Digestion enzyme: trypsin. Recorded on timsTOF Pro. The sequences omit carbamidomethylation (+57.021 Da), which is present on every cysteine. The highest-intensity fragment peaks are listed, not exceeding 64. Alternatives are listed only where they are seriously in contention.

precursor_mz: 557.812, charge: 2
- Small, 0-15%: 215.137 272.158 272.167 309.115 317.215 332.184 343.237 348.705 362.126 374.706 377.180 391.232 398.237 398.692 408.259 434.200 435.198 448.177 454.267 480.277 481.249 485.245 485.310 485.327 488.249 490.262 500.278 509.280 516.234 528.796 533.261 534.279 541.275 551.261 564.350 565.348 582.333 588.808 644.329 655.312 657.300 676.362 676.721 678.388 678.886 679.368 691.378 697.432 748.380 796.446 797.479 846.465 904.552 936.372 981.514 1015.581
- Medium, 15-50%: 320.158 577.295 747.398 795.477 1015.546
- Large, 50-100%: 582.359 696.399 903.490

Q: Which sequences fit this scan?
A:
1) VGYVNPPAGLK (confident, 99%)

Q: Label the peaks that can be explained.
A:
y3 317.22
b3 320.16
y7^2 348.71
int(YVN) 377.18
y8^2 398.24
int(GYVN) 434.20
y5 485.31
b5-NH3 516.23
b5 533.26
y6 582.36
y7-NH3 679.37
y7 696.40
y8 795.48
y10 1015.55

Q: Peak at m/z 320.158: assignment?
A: m/z 320.158 represents b3, namely the first 3 residues (VGY), charge 1+.

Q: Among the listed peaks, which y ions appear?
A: y3, y5, y6, y7, y8 and y10.

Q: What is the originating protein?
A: Cytochrome c1 (CCNA_00507, A0A0H3C704), residues 165 to 175.

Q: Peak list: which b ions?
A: b3 and b5.